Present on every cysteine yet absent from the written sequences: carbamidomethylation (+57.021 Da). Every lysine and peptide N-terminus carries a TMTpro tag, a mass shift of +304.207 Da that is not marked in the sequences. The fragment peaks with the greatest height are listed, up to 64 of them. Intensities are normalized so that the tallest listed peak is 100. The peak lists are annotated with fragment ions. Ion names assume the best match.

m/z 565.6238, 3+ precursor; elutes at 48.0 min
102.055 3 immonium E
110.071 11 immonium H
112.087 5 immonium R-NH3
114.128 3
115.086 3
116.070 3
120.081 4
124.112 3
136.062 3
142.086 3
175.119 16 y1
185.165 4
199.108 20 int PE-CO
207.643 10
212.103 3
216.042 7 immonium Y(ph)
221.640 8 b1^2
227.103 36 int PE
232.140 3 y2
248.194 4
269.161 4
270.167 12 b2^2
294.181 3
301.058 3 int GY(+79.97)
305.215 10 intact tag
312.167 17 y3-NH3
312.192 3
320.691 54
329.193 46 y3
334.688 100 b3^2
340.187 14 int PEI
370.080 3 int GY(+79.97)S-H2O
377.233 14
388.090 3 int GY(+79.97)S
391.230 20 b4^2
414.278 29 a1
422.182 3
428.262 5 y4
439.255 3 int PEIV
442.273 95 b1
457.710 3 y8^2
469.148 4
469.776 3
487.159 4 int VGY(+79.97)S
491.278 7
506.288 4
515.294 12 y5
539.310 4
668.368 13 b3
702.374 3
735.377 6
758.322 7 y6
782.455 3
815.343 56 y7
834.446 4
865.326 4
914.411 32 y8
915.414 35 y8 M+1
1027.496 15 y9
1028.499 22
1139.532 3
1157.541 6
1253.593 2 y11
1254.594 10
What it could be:
1) HPEIVGY(+79.97)SVPGR (prob. 0.99)
Modified residues: phosphorylation on Y7
Molecular formula: C67[13C]7H117N18[15N]2O23P
Theoretical neutral mass: 1693.8514 Da
Precursor error: -1.1 ppm
Explained intensity: 76%
Taxon: Homo sapiens

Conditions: This sample is of Homo sapiens origin. Sample conditions: material: pancreatic cancer cells. The sample was digested using trypsin. Spectra were acquired by HCD fragmentation; the instrument was Orbitrap Exploris 480.